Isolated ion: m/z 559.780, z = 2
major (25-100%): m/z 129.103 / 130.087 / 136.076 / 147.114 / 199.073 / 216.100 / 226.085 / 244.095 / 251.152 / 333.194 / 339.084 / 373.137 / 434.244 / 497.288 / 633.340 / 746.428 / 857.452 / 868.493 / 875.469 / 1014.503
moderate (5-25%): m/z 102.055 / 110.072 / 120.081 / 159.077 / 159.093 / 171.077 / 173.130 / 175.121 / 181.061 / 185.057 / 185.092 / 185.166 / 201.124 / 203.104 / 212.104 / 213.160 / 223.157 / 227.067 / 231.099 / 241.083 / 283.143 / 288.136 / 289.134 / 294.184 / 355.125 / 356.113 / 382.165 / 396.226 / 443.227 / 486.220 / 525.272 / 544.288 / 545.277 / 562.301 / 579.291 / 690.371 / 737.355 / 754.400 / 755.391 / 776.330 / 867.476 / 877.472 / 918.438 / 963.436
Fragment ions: y1 (147.114), y2 (333.194), y3 (434.244), y4 (562.301), y5 (633.340), y6 (746.428), y7 (875.469), b2 (244.095), b3 (373.137), b4 (486.220), y1-H2O (129.103), y1-NH3 (130.087), y4-H2O (544.288), y4-NH3 (545.277), y7-H2O (857.452), b2-H2O (226.085), b2-NH3 (227.067), b3-H2O (355.125), b3-NH3 (356.113), a2 (216.100), int. TW (288.136), immonium E (102.055), immonium W (159.093)
Plausible peptides:
* NEELAQTWK, high, 99%
Calculated monoisotopic mass: 1117.5404 Da; Explained intensity: 57%; Cleavages seen: 7 of 8; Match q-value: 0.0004; Source protein: Nuclear protein localization protein 4 homolog (NPLOC4, Q8TAT6); Protein positions: 536-544; Protein's organism: Homo sapiens; Neutral mass: 1117.545 Da

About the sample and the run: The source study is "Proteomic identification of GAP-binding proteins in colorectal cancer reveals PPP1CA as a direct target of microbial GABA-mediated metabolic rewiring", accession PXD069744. Organism: Homo sapiens. RKO lysates incubated with GAP or DMSO (DARTS), SDS-PAGE, in-gel reduction, alkylation and trypsin digestion; nanoLC C18 30-min gradient, data-dependent MS/MS on Orbitrap, label-free. The digesting enzyme was trypsin. MS instrument: Orbitrap Fusion Lumos | fragmentation: HCD.